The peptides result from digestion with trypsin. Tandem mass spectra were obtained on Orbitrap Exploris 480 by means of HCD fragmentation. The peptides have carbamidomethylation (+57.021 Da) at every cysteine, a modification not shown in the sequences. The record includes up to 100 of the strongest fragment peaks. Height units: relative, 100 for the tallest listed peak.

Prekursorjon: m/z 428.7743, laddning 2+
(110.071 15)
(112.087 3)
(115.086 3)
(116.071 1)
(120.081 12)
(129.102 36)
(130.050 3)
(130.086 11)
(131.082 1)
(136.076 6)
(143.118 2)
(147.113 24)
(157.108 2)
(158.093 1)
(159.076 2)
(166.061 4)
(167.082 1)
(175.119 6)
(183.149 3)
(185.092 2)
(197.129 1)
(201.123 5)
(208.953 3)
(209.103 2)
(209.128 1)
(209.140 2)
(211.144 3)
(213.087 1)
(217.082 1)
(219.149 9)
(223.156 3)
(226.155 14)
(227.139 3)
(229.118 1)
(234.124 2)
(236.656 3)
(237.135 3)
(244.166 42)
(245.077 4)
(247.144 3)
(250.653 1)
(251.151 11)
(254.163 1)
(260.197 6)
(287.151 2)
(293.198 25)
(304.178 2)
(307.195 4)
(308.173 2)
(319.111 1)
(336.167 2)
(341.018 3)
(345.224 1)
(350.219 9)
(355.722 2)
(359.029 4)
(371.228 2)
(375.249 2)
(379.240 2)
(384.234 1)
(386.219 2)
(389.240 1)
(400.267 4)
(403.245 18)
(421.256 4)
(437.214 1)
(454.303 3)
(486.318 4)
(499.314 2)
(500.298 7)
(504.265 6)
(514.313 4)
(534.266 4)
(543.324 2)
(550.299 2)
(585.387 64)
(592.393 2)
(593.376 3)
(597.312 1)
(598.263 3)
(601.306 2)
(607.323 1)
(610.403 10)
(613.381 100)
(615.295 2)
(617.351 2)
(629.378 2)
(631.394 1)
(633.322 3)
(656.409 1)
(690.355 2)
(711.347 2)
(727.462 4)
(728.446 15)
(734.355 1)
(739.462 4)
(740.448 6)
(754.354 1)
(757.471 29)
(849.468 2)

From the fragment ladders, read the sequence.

The neutral mass is 855.534 Da for the 2+ precursor at m/z 428.7743.

Starting from water plus a proton (19.018), the y series reads from the C-terminus:
y1 147.113: +128.095 = K
y2 244.166: +97.053 = P
y4 454.303: +210.137 = a gap consistent with L/I + P
y5 610.403: +156.100 = R
y6 757.471: +147.068 = F
What is left from the last y ion to MH+: 99.07 = V

Reading from the N-terminal end, the b series starts at a proton (1.007):
b2 247.144: +246.137 = a gap consistent with F + V
b3 403.245: +156.101 = R
b4 500.298: +97.053 = P
b5 613.381: +113.083 = L/I
From the end of the b ladder to the whole peptide (MH+, less water): 225.15 = a gap consistent with K + P

Assigned peptide VFRPLPK, theoretical mass 855.533 Da. These steps cannot tell L from I.

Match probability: 0.99
Fragment assignments: y1 at 147.113; y2 at 244.166; y4 at 454.303; y5 at 610.403; y6 at 757.471; y6^2 at 379.240; b2 at 247.144; b3 at 403.245; b4 at 500.298; b4^2 at 250.653; b5 at 613.381; b5^2 at 307.195; b6^2 at 355.722; y1-18 at 129.102; y1-17 at 130.086; y2-18 at 226.155; y2-17 at 227.139; y5-17 at 593.376; y6-17 at 740.448; b3-17 at 386.219; a2 at 219.149; a3 at 375.249; a5 at 585.387; internal PL-28 at 183.149; internal PL at 211.144; internal RP at 254.163; internal FR at 304.178; internal FRPL at 514.313; imm R-17 at 112.087; imm F at 120.081